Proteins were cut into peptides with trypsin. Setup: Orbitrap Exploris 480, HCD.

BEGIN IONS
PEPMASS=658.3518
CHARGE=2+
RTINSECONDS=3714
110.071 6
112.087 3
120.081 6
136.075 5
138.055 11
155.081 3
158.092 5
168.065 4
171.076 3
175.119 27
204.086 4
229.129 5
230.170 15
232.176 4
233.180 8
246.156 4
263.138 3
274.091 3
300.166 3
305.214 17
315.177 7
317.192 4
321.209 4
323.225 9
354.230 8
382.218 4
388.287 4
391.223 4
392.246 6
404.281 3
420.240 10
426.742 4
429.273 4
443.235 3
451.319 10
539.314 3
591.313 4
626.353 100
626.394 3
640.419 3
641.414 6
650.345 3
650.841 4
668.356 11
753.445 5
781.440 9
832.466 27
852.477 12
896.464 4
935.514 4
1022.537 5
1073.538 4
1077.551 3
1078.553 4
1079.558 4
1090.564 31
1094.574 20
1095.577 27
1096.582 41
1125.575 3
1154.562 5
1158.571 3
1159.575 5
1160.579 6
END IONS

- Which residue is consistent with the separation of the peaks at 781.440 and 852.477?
  With a residue mass of 71.037, alanine (A) matches the gap of 71.037.

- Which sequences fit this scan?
  (+304.21)-DFTLAM(+15.99)AAR
Conf.: confident, 99%

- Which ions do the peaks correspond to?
  precursor-CH4SO++ 626.353 | y(1) 175.119 | y(8)-CH4SO 832.466 | whole tag 305.214 | b(5) 852.477 | b(3) 668.356 | b(1) 420.240 | b(4) 781.440 | a(1) 392.246 | immonium F 120.081 | a(4) 753.445 | y(1)-NH3 158.092 | y(2)-NH3 229.129 | y(2) 246.156 | b(6)-CH4SO 935.514 | y(8) 896.464 | y(3) 317.192 | immonium R-NH3 112.087 | b(3)-H2O 650.345 | y(3)-NH3 300.166 | a(2) 539.314